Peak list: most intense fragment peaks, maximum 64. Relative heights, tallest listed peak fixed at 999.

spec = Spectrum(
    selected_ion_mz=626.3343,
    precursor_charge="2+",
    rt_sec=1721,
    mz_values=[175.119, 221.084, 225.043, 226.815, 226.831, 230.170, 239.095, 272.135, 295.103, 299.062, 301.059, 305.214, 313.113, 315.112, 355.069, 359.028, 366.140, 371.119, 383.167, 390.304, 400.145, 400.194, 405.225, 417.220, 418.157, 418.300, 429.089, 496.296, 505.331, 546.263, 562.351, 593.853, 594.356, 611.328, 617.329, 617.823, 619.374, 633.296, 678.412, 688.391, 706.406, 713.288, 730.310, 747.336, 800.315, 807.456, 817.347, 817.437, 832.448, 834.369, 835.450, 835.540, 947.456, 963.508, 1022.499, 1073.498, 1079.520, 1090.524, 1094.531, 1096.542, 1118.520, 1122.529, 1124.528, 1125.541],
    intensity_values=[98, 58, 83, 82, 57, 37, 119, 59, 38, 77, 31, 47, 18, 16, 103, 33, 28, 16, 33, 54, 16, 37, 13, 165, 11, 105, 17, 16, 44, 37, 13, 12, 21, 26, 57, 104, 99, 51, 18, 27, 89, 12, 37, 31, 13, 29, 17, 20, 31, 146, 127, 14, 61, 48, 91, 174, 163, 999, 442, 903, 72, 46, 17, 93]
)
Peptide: (tmtpro)-LSNSEQNR (prob. 99%)
Mods: a TMTpro tag on the N-terminus
Molecular formula: C44[13C]7H87N15[15N]2O19
Mass error: +0.1 ppm
Bond coverage: 7 of 7
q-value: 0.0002
Measured neutral mass: 1250.654 Da
What each peak is: y3+ at 417.220; y7+ at 834.369; b5+ at 835.450; b1+ at 418.300; precursor-NH3++ at 617.823; b3+ at 619.374; y1+ at 175.119; b4+ at 706.406; y2-NH3+ at 272.135; precursor-H2O++ at 617.329; a1+ at 390.304; y5+ at 633.296; b6+ at 963.508; intact tag at 305.214; b2+ at 505.331; y3-NH3+ at 400.194; y4+ at 546.263; y6-NH3+ at 730.310; y6+ at 747.336; a5+ at 807.456; b4-H2O+ at 688.391; b5-H2O+ at 817.437; a4+ at 678.412; y7-NH3+ at 817.347; internal SNSE at 418.157

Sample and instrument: Proteins were proteolysed with trypsin. Acquisition instrument: Orbitrap Fusion Lumos.